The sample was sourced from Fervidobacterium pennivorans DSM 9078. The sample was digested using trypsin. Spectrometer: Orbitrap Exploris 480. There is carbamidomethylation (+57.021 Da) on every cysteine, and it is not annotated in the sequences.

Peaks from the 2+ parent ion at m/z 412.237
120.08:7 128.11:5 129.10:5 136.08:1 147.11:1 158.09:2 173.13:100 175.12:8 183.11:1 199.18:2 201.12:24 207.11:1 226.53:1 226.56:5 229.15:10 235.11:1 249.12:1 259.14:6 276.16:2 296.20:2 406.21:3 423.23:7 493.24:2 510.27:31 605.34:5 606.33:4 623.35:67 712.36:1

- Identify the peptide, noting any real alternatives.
  SILSFTR (secure)

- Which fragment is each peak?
  120.08 imm. F, 158.09 y(1)-NH3, 173.13 a(2), 175.12 y(1), 183.11 b(2)-H2O, 201.12 b(2), 207.11 internal SF-CO, 235.11 internal SF, 249.12 internal FT, 259.14 y(2)-NH3, 276.16 y(2), 296.20 b(3)-H2O, 406.21 y(3)-NH3, 423.23 y(3), 493.24 y(4)-NH3, 510.27 y(4), 605.34 y(5)-H2O, 606.33 y(5)-NH3, 623.35 y(5)